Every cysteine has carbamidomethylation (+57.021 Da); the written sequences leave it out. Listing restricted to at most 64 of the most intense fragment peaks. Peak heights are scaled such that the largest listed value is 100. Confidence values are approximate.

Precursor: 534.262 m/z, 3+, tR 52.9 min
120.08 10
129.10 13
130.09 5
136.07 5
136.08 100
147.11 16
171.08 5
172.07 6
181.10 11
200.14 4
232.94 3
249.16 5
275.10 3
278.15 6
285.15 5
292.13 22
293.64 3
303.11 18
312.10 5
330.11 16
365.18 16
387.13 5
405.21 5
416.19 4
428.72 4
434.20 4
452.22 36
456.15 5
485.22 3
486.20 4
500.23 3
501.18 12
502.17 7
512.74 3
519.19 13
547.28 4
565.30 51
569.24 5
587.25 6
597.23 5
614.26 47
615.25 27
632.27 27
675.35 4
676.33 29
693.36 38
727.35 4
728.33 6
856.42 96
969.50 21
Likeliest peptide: ESMGNILYQLSSMK - 0.99
Chemical formula: C68H113N17O23S2 | Calculated mass: 1599.7637 Da | Intensity explained: 86% | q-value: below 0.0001 | Source protein: H(+)-transporting two-sector ATPase (NEZAVI_LOCUS10149, A0A9P0HFF8) | Protein positions: 568-581 | Measured neutral mass: 1599.764 Da | Order not shown by the fragments: E1-N5
Fragment matches:
129.10 → y1-H2O
130.09 → y1-NH3
136.08 → Imm-Y
147.11 → y1
172.07 → internal-GN
278.15 → y2
285.15 → internal-GNI
292.13 → internal-YQ
303.11 → internal-MGN
330.11 → b3-H2O
365.18 → y3
387.13 → b4-H2O
405.21 → internal-LYQ
416.19 → internal-MGNI
428.72 → y7 2+
434.20 → y4-H2O
452.22 → y4
501.18 → b5-H2O
519.19 → b5
565.30 → y5
614.26 → b6-H2O
615.25 → b6-NH3
632.27 → b6
675.35 → y6-H2O
676.33 → y6-NH3
693.36 → y6
728.33 → b7-NH3
856.42 → y7
969.50 → y8

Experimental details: The origin of the sample is Nezara viridula. Conditions of this sample: material: salivary glands; sex and stage: mature female; extract: soluble protein extract, trypsin digest. Proteins were cut into peptides with trypsin. Instrument = Q Exactive Plus.